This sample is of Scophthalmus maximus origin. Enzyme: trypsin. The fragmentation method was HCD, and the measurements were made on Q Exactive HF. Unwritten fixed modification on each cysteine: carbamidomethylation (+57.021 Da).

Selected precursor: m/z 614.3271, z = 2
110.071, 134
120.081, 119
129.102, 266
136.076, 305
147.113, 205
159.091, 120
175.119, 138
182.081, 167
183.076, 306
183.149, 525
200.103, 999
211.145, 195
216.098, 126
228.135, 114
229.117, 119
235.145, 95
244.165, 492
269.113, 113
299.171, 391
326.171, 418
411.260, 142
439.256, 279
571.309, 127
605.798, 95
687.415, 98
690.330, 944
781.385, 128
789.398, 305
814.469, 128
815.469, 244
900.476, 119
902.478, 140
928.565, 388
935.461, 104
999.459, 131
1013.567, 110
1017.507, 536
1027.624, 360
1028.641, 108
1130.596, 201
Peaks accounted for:
| m/z | ion |
|---|---|
| 147.113 | y1 |
| 690.330 | y6 |
| 789.398 | y7 |
| 902.478 | y8 |
| 1017.507 | y9 |
| 1130.596 | y10 |
| 211.145 | b2 |
| 326.171 | b3 |
| 439.256 | b4 |
| 129.102 | y1-H2O |
| 183.149 | a2 |
| 411.260 | a4 |
Top hit: PLDIVPSTEEK
Certainty: confident
Mods: none; Precursor mass error: +0.2 ppm; Neutral mass: 1226.640 Da